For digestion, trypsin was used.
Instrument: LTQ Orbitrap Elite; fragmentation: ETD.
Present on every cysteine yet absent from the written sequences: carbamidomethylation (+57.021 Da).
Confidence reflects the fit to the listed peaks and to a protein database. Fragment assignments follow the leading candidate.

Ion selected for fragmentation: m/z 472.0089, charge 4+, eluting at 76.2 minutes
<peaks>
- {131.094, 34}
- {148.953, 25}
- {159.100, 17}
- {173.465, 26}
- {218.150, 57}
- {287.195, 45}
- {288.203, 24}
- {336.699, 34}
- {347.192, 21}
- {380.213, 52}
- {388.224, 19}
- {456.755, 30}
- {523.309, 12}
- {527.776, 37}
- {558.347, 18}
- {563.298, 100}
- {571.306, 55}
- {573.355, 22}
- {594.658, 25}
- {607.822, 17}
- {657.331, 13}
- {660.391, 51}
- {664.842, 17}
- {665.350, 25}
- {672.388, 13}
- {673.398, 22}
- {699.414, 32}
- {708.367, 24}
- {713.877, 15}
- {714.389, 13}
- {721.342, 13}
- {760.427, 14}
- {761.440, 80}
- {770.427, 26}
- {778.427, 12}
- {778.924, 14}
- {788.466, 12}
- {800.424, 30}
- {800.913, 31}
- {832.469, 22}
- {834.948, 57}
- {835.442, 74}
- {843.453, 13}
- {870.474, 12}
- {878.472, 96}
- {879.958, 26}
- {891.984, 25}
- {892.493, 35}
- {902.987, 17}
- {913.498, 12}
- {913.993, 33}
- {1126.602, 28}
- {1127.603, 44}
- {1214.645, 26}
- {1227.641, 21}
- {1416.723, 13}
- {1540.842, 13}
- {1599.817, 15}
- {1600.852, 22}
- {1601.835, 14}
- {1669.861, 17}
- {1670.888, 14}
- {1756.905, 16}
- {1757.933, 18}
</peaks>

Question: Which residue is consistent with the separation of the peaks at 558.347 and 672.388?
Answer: Taking the difference yields 114.041, in agreement with asparagine (N), residue mass 114.043.

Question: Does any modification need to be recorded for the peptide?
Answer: None.

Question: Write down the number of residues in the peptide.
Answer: Number of residues: 18.

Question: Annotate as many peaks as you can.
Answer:
z1	131.09
z2	287.20
z5	558.35
z6	672.39
z6++	336.70
z7++	380.21
z10++	527.78
z11++	563.30
z13++	657.33
z14++	713.88
z15++	770.43
z16++	834.95
z17+++	594.66
c2	218.15
c3	347.19
c5	573.36
c6	660.39
c7	761.44
c8	832.47
c11	1127.60
c12	1214.65
c12++	607.82
c13++	664.84
c14++	708.37
c16	1599.82
c16++	800.42
c17++	878.47
z2+H	288.20
z6+H	673.40
z7+H	760.43
z11+H	1126.60
z12+H	1227.64
z15+H	1540.84
c13++ 13C	665.35

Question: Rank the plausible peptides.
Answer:
#1 SLEIISTAASHSNSAIRK (confidence 99%)